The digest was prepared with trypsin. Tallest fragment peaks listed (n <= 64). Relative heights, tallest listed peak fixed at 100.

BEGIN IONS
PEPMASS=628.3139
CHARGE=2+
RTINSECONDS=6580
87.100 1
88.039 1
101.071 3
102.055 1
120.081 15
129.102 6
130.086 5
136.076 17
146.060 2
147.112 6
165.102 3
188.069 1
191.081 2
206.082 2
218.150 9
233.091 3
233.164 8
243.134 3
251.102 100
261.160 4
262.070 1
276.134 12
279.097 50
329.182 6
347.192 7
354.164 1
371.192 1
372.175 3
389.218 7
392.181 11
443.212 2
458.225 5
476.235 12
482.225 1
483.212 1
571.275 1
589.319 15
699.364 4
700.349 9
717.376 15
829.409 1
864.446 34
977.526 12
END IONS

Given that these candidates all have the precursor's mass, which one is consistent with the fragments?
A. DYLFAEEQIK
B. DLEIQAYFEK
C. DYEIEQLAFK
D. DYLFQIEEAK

D. Matching b and y ions: 6 for A, 1 for B, 3 for C and 10 for D.

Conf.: 99%
Peaks accounted for:
| m/z | ion |
|---|---|
| 147.112 | y1+ |
| 218.150 | y2+ |
| 347.192 | y3+ |
| 476.235 | y4+ |
| 589.319 | y5+ |
| 717.376 | y6+ |
| 864.446 | y7+ |
| 977.526 | y8+ |
| 279.097 | b2+ |
| 392.181 | b3+ |
| 129.102 | y1-H2O+ |
| 130.086 | y1-NH3+ |
| 329.182 | y3-H2O+ |
| 458.225 | y4-H2O+ |
| 699.364 | y6-H2O+ |
| 700.349 | y6-NH3+ |
| 88.039 | a1+ |
| 251.102 | a2+ |
| 233.164 | internal LF-CO |
| 243.134 | internal IE |
| 261.160 | internal LF |
| 276.134 | internal FQ |
| 354.164 | internal IEE-H2O |
| 371.192 | internal QIE |
| 372.175 | internal IEE |
| 389.218 | internal LFQ |
| 443.212 | internal IEEA |
| 101.071 | Imm-Q |
| 102.055 | Imm-E |
| 120.081 | Imm-F |
| 136.076 | Imm-Y |